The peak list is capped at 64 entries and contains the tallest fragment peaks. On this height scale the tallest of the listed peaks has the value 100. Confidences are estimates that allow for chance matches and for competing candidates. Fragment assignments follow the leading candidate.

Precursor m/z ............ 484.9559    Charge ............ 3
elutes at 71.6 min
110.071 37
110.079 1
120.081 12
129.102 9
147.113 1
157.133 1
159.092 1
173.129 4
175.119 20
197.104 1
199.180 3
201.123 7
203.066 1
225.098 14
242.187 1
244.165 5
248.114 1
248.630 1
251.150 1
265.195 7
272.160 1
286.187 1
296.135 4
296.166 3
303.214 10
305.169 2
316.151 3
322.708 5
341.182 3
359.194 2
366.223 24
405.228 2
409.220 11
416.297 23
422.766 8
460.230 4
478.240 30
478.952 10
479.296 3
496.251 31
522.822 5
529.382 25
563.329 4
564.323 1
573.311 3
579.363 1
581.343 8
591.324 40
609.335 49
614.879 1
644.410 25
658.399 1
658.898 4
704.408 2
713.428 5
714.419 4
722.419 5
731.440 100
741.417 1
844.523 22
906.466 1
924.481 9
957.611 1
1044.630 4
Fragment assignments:
175.119	y1
303.214	y2
416.297	y3
529.382	y4
265.195	y4 2+
644.410	y5
322.708	y5 2+
731.440	y6
366.223	y6 2+
844.523	y7
422.766	y7 2+
957.611	y8
1044.630	y9
522.822	y9 2+
579.363	y10 2+
614.879	y11 2+
658.399	y12 2+
225.098	b2
296.135	b3
409.220	b4
496.251	b5
248.630	b5 2+
609.335	b6
305.169	b6 2+
722.419	b7
405.228	b8 2+
924.481	b9
286.187	y2-NH3
713.428	y6-H2O
714.419	y6-NH3
478.240	b5-H2O
591.324	b6-H2O
296.166	b6-H2O 2+
704.408	b7-H2O
906.466	b9-H2O
197.104	a2
581.343	a6
478.952	precursor-H2O 3+
173.129	internal LS-CO
201.123	internal LS
203.066	internal SD
242.187	internal LK
272.160	internal SAL
316.151	internal ISD
359.194	internal SALS
110.071	imm(H)
Best candidate: HSALSLISDILKR, very strong, 99%
Mods: none
Monoisotopic mass: 1451.8460 Da
Error: -0.1 ppm
Backbone bonds with an ion: 12 of 12
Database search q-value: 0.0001
Organism: Mus musculus
Residues whose order the peaks leave open: none

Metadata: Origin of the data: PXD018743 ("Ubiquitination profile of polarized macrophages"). Organism of origin: Mus musculus. Sample conditions: material: macrophages; treatment: interleukin-4; extract: K-ε-GG ubiquitin remnant peptide enrichment. Proteins were proteolysed with trypsin. The mass spectrometer used was Q Exactive, with HCD as the fragmentation method.